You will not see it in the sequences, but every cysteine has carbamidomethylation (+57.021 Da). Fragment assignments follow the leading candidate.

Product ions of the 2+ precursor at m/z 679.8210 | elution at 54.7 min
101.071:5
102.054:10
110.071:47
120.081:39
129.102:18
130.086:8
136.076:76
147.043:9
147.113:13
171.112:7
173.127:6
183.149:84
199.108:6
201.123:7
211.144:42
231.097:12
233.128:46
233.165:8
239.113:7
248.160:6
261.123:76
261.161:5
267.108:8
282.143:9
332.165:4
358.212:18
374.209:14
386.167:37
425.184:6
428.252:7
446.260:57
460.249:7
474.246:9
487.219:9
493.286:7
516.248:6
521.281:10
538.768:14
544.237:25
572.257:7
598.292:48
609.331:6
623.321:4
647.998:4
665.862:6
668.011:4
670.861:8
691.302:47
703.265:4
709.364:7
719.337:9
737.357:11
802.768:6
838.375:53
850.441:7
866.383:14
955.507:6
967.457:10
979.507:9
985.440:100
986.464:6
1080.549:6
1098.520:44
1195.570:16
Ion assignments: 386.17 [y3 +HET], 487.22 [y4 +T], 544.24 [y5 +G], 691.30 [y6 +F], 838.38 [y7 +F], 985.44 [y8 +F], 1098.52 [y9 +I], 1195.57 [y10 +P], 598.29 [y10²⁺], 261.12 [b2 +YP], 374.21 [b3 +I], 521.28 [b4 +F], 102.05 [y1-H2O], 231.10 [y2-H2O], 233.13 [a2], 183.15 [internal PI-CO], 211.14 [internal PI], 233.17 [internal IF-CO], 239.11 [internal TH], 261.16 [internal IF], 267.11 [internal HE], 358.21 [internal PIF], 110.07 [Imm-H], 120.08 [Imm-F], 136.08 [Imm-Y]
ID: YPIFFFGTHET
Assignment confidence: 0.99
Mods: none; Chemical formula: C68H87N13O17; Calculated mass: 1357.6343 Da; Precursor error: -5.0 ppm; Backbone bonds with an ion: 8 of 10; Neutral mass: 1357.627 Da

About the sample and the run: Organism(s): Homo sapiens. Acquired with HCD fragmentation.